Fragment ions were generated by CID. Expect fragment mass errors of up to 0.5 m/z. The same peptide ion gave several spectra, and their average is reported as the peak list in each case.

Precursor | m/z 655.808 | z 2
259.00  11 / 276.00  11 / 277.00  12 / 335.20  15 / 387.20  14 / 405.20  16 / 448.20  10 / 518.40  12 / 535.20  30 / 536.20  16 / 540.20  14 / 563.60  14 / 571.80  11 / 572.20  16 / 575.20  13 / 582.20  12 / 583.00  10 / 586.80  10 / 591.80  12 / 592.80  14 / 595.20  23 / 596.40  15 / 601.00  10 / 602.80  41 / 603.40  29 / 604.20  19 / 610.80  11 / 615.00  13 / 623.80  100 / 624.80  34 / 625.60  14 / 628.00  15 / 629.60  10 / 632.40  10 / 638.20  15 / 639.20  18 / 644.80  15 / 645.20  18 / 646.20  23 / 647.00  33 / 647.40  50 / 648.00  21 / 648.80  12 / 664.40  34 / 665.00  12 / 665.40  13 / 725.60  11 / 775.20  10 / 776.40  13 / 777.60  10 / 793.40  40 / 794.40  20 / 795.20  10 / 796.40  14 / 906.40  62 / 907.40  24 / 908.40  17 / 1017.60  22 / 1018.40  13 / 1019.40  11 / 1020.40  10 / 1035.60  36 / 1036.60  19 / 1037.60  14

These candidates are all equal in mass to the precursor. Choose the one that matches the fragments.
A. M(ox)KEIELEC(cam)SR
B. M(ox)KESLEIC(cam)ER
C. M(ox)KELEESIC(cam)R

Option C. Number of matched b and y ions: 9 for A, 6 for B and 13 for C.

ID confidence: 99%
Peak labels:
m/z 259.00: b2-NH3
m/z 276.00: b2
m/z 335.20: y2
m/z 387.20: b3-H2O
m/z 405.20: b3
m/z 448.20: y3
m/z 518.40: b4 or y8++
m/z 535.20: y4
m/z 647.00: precursor-H2O++
m/z 664.40: y5
m/z 776.40: b6
m/z 793.40: y6
m/z 794.40: y6 M+1
m/z 906.40: y7
m/z 907.40: y7 M+1
m/z 1035.60: y8
m/z 1036.60: y8 M+1